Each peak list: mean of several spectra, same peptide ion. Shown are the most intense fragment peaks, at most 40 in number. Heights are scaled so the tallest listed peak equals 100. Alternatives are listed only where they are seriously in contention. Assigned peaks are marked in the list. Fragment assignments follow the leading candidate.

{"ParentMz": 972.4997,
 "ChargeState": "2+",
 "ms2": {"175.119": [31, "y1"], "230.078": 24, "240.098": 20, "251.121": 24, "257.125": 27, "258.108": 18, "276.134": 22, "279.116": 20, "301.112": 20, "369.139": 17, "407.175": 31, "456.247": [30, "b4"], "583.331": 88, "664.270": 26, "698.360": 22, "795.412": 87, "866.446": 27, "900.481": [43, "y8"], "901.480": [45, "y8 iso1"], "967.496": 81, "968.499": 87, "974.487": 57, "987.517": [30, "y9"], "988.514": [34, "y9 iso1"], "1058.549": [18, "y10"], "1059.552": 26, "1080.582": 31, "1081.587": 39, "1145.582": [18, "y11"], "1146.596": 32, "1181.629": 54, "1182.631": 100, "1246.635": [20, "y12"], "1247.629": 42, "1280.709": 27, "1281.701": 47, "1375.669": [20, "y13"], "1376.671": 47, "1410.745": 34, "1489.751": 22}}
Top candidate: INDLLETSASPGESEILR, 90%
PTMs: none | Formula: C82H138N22O32 | Monoisotopic mass: 1942.9848 Da | Matched intensity: 19% | Backbone bonds with an ion: 8 of 17 | Residues whose order the peaks leave open: I1-L4, P11-L17

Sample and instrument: Biological source: Escherichia coli. Fragment ions were generated by HCD.